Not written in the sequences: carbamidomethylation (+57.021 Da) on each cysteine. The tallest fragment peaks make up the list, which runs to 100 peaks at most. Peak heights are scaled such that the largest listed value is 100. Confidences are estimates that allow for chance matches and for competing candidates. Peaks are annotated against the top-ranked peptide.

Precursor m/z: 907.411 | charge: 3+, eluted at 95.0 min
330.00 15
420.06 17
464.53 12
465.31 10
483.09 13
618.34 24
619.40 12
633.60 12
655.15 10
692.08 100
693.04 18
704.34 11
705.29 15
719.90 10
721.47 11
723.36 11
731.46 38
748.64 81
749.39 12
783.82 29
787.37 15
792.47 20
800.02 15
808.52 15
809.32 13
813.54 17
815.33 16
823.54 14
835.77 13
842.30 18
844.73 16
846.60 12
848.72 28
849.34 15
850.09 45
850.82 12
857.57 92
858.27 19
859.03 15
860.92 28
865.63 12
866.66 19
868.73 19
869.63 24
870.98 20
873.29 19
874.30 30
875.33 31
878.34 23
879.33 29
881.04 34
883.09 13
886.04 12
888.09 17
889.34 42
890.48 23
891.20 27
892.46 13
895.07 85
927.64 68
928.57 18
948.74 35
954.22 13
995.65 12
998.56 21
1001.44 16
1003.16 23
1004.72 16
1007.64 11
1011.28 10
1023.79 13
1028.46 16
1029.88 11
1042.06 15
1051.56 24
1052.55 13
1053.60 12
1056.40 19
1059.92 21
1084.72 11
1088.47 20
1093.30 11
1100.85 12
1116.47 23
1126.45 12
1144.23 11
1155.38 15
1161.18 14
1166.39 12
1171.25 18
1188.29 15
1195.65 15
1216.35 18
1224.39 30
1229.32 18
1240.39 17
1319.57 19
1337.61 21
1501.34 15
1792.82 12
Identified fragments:
618.34: y6
731.46: y7
927.64: y9
464.53: y9^2
1056.40: y10
692.08: y14^2
748.64: y15^2
857.57: y17^2
1224.39: b11
1337.61: b12
1792.82: b17
875.33: b8-18
1126.45: b11-98
1319.57: b12-18
704.34: b14-98^2
823.54: b16-18^2
888.09: b17-18^2
783.82: y16^2 or b16-98^2
874.30: precursor-98^3
619.40: y6 iso1
928.57: y9 iso1
Best match: GS[Phospho]GS[Phospho]VDETLFALPAASEPVIPSSAEK as its M+1 isotope
Confidence in the match: fair
Other candidates: GS[Phospho]GSVDET[Phospho]LFALPAASEPVIPSSAEK as its M+1 isotope [speculative]; GSGS[Phospho]VDET[Phospho]LFALPAASEPVIPSSAEK as its M+1 isotope [speculative]
The doubt is over which residue is modified.
Protein: Reticulon-4 (Rtn4, Q99P72); Residues: 164-189

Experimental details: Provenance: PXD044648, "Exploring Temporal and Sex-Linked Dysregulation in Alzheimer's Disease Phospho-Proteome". Derived from Mus musculus. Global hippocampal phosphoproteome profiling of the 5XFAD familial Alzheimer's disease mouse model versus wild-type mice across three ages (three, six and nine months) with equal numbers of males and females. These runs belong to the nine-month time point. The peptides come from proteins digested with trypsin. The mass spectrometer used was LTQ Orbitrap Elite, with CID as the fragmentation method. Fragment tolerance: 0.5 m/z.